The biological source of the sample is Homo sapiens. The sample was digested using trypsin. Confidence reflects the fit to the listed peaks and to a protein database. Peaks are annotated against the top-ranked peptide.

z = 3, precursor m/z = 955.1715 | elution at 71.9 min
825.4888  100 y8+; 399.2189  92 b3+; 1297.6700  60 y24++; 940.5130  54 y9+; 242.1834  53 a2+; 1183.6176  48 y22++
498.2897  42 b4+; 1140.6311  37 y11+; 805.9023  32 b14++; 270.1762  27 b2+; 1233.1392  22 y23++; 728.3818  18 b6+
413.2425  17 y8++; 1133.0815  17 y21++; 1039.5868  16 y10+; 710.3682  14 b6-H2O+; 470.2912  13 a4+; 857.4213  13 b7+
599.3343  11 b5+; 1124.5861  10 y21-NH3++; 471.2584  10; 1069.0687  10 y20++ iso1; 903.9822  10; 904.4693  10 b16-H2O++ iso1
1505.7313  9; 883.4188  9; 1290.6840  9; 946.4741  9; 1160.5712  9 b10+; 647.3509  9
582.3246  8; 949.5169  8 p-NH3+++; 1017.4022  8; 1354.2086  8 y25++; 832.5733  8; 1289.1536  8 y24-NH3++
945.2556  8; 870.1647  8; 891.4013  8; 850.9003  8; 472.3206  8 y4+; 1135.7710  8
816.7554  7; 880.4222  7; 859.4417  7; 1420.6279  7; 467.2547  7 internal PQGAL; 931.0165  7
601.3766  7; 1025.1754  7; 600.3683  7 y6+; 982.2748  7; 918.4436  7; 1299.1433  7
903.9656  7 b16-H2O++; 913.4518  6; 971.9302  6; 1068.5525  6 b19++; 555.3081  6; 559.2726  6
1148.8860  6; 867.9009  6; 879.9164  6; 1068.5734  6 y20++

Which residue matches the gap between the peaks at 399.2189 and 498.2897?
The gap is 99.0708, which matches valine (V), residue mass 99.0684.

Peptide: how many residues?
A total of 26 residues.

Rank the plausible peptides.
* [Carbamidomethyl]-VLEVTEEFGVHLAELTVDPQGALAIR | strong, 90%

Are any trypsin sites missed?
No.